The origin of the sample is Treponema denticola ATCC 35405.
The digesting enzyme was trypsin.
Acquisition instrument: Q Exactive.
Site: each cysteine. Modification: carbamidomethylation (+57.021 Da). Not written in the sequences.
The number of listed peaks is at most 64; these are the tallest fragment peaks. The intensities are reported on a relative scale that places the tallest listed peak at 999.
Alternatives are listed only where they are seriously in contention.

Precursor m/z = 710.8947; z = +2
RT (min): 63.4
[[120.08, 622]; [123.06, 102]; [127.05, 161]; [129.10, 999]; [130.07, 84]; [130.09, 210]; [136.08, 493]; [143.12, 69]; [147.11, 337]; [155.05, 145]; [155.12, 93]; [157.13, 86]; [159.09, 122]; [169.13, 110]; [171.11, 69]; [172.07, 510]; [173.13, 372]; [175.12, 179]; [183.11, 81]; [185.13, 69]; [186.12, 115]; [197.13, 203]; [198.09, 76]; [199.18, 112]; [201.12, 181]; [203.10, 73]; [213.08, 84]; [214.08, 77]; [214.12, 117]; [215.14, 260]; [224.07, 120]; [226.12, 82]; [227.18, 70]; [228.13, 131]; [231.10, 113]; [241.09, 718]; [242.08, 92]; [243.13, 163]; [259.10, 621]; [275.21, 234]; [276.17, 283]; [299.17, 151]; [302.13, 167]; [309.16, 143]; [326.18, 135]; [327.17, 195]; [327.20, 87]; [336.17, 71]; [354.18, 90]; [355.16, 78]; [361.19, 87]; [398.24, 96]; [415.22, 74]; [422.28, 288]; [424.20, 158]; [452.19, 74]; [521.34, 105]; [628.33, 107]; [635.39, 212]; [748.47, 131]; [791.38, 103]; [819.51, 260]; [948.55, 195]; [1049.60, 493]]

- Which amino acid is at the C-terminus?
  Lysine, K.

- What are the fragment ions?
  147.11 y1; 275.21 y2; 422.28 y3; 521.34 y4; 635.39 y5; 748.47 y6; 819.51 y7; 948.55 y8; 1049.60 y9; 172.07 b2; 259.10 b3; 129.10 y1-H2O; 130.09 y1-NH3; 155.05 b2-NH3; 241.09 b3-H2O; 242.08 b3-NH3; 354.18 b4-H2O; 355.16 b4-NH3; 157.13 AI-CO internal; 173.13 SI-CO internal; 183.11 SI-H2O internal; 185.13 AI internal; 186.12 NV-CO internal; 197.13 IT-H2O internal; 201.12 SI internal; 203.10 TE-CO internal; 214.12 NV internal; 215.14 IT internal; 228.13 IN internal; 231.10 TE internal; 276.17 FK internal; 299.17 AIN internal; 302.13 TEA internal; 327.20 INV internal; 361.19 NVF internal; 398.24 AINV internal; 120.08 F immonium

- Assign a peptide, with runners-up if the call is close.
  GNSITEAINVFKK
Posterior probability: 99%
Lower-ranked matches: -

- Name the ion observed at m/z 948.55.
  The m/z 948.55 peak is y8, meaning the last 8 residues (EAINVFKK), charge 1+.

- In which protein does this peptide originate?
  TPR domain protein (TDE_2073, Q73KZ4), residues 73 to 85.